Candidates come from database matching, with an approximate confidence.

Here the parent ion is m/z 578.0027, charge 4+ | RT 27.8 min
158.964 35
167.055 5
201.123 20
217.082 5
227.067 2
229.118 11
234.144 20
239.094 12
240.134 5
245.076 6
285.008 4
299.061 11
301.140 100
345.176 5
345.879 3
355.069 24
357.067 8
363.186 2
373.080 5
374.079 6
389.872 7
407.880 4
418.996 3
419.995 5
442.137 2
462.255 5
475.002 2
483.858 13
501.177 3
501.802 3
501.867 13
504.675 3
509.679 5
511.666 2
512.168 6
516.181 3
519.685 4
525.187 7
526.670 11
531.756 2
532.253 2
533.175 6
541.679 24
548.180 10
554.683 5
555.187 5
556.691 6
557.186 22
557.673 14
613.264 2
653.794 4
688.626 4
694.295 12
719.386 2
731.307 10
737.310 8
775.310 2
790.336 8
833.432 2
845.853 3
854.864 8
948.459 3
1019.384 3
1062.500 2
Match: VEDEKEGSEDENDNEKVESK
Estimated probability: 99%
Modified residues: none; Bonds covered: 12 of 19; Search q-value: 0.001; Neutral mass: 2307.982 Da; Residues whose order the peaks leave open: D3-K5, G7-E9, D10-E11, E15-K16, S19-K20
Ions assigned: y2 234.144, y3 363.186, y4 462.255, y6 719.386, y7 833.432, y8 948.459, y9 1062.500, y9^2 531.756, y11^2 653.794, y14^2 790.336, y15^2 854.864, y18^3 694.295, y19^3 737.310, b2 229.118, b5^2 301.140, y3-H2O 345.176, y15-H2O^2 845.853, a2 201.123, y9^2 isotope 532.253

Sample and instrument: Origin (species): Arabidopsis thaliana. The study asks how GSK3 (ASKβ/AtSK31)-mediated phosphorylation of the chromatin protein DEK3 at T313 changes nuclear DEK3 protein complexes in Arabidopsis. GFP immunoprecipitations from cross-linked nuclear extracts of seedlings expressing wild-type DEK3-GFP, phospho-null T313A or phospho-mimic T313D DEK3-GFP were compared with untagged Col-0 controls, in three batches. The sample: material: seedling nuclei; time: 10 days old; treatment: GFP immunoprecipitation; extract: anti-GFP pull-down of cross-linked nuclear extract. Digestion was done with trypsin. Spectra from Q Exactive, fragmentation method HCD.